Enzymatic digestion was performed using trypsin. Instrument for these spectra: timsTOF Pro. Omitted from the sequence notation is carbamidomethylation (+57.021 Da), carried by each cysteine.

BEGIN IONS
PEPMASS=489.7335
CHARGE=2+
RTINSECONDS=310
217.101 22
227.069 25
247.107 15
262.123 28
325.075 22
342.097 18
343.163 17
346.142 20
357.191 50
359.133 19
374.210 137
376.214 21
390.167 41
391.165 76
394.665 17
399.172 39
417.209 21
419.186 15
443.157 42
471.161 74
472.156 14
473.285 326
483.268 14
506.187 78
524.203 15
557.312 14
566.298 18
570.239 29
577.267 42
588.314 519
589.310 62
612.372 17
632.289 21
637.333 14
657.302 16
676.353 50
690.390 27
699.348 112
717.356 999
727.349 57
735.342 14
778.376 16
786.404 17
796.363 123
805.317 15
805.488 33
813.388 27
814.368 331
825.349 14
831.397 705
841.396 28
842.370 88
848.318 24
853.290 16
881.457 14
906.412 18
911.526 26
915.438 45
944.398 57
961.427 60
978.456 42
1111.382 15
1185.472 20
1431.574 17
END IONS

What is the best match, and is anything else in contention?
FNEDVQAR (prob. 0.99)

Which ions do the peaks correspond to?
b2 (262.123); internal-DVQ (343.163); y3-NH3 (357.191); y3 (374.210); b3 (391.165); y4 (473.285); b4 (506.187); y5 (588.314); y6-H2O (699.348); y6 (717.356); y7-H2O (813.388); y7-NH3 (814.368); y7 (831.397)

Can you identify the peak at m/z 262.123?
mz=262.123; ion=b2; description=the first 2 residues (FN), charge 1+